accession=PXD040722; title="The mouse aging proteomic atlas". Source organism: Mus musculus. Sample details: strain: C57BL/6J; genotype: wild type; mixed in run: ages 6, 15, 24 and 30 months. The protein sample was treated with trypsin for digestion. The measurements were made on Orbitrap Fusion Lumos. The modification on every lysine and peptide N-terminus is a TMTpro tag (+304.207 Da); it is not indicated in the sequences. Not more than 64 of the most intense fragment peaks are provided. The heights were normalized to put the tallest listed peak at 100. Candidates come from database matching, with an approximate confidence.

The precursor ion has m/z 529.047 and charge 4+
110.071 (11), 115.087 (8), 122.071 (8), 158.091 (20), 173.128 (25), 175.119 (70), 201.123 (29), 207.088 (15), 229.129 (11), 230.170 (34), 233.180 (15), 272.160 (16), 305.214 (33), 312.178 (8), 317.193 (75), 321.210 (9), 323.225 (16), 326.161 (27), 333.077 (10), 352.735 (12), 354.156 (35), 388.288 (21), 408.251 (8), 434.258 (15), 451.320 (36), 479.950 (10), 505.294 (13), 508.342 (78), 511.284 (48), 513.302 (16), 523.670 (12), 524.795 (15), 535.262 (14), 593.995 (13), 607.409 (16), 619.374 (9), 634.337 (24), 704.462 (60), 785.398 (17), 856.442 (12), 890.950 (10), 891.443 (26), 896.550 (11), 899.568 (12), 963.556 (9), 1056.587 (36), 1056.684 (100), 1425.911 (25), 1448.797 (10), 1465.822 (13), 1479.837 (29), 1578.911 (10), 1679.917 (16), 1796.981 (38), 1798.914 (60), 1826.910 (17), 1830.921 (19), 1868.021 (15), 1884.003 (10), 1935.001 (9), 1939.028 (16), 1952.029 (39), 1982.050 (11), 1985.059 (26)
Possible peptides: {"EAEKRNELW[Dioxidation]AAR": "fairly confident, 90%"}
Modified residues: dioxidation on W9
Formula: C79[13C]14H151N23[15N]4O28
Monoisotopic mass: 2112.1573 Da
Explained intensity: 29%
Bond coverage: 9 of 11
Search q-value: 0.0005
Species: Mus musculus
Observed mass: 2112.159 Da
Order taken from the database: K4-R5, N6-E7
Labelled peaks: 175.119 = y1, 317.193 = y3, 535.262 = y4, 1479.837 = y9, 1679.917 = y11, 434.258 = b1, 505.294 = b2, 634.337 = b3, 408.251 = b5(3+), 1465.822 = b7, 1578.911 = b8, 1796.981 = b9, 1868.021 = b10, 158.091 = y1-NH3, 229.129 = y2-NH3, 1448.797 = b7-NH3, 524.795 = precursor-NH3(4+), 305.214 = whole tag